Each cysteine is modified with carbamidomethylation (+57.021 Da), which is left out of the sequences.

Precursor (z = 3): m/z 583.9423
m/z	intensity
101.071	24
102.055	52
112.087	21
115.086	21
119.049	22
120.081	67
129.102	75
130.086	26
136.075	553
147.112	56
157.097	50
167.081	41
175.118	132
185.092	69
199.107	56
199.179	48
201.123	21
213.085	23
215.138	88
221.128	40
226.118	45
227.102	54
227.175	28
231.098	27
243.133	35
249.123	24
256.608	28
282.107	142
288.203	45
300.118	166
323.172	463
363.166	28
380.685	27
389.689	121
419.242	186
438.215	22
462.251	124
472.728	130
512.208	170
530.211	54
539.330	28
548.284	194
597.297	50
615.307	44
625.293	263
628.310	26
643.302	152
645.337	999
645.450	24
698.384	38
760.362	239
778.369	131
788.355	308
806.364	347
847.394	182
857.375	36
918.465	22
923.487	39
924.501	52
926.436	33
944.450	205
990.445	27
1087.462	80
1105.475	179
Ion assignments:
  175.12 y(1)
  288.20 y(2)
  419.24 y(3)
  548.28 y(4)
  645.34 y(5)
  323.17 y(5)^2
  760.36 y(6)
  380.69 y(6)^2
  847.39 y(7)
  944.45 y(8)
  472.73 y(8)^2
  643.30 b(5)
  806.36 b(6)
  990.45 b(8)
  1105.48 b(9)
  788.36 b(13)^2
  628.31 y(5)-NH3
  926.44 y(8)-H2O
  512.21 b(4)-H2O
  256.61 b(4)-H2O^2
  625.29 b(5)-H2O
  1087.46 b(9)-H2O
  102.06 a(1)
  231.10 a(2)
  615.31 a(5)
  778.37 a(6)
  157.10 int(PS-CO)
  167.08 int(PS-H2O)
  185.09 int(PS)
  199.11 int(PE-CO)
  213.09 int(DP)
  227.10 int(PE)
  282.11 int(PSD-H2O)
  300.12 int(PSD)
  112.09 R-NH3 immonium
  136.08 Y immonium
Sequence: EEDRLYPSDPEMLR
Reliability: 0.99
Modified residues: none; Theoretical neutral mass: 1748.8039 Da; Cleavages seen: 9 of 13; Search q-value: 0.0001; Residues the ladder does not order: E1-L5

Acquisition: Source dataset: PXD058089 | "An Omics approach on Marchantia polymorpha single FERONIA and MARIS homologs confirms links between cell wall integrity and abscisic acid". Species sampled: Marchantia polymorpha. Recorded for this sample: run type: fraction series; material: thallus with rhizoids; pooled conditions: Tak-1, Tak-2, Mpfer-1, Mpmri-1; extract: strong cation exchange fractionation; fraction: SCX fraction 7. The proteins underwent trypsin digestion. Instrument = Q Exactive Plus; fragmentation = HCD.